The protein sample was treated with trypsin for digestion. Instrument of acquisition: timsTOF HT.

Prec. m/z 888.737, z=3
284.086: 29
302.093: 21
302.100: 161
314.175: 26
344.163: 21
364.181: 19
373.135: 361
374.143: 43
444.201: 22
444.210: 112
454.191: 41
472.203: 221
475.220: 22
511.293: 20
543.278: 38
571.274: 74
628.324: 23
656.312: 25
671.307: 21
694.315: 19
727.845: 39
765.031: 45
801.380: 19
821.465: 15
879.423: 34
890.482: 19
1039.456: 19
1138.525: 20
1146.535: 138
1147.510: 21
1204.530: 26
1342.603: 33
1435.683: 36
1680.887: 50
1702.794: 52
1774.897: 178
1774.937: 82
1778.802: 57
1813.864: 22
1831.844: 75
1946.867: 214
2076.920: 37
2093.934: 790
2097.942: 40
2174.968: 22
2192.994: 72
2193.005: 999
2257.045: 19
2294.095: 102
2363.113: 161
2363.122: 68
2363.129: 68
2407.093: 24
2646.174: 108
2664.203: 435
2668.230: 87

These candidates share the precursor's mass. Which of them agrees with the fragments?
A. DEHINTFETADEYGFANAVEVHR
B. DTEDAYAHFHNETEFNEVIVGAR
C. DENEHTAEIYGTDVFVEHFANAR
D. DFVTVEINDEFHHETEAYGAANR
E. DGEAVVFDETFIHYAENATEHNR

Answer: E, DGEAVVFDETFIHYAENATEHNR.

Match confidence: secure
Assignments:
2193.005 y18
2093.934 y17
2664.203 precursor
373.135 b4
472.203 b5
1946.867 y16
302.100 b3
2363.113 y20
1146.535 y19^2
444.210 a5
1831.844 y15
571.274 b6
1702.794 y14
454.191 b5-H2O
727.845 y12^2
543.278 a6
2076.920 y17-NH3
284.086 b3-H2O
1204.530 y10
656.312 y5
2174.968 y18-H2O
671.307 y11^2
364.181 y6^2
801.380 y13^2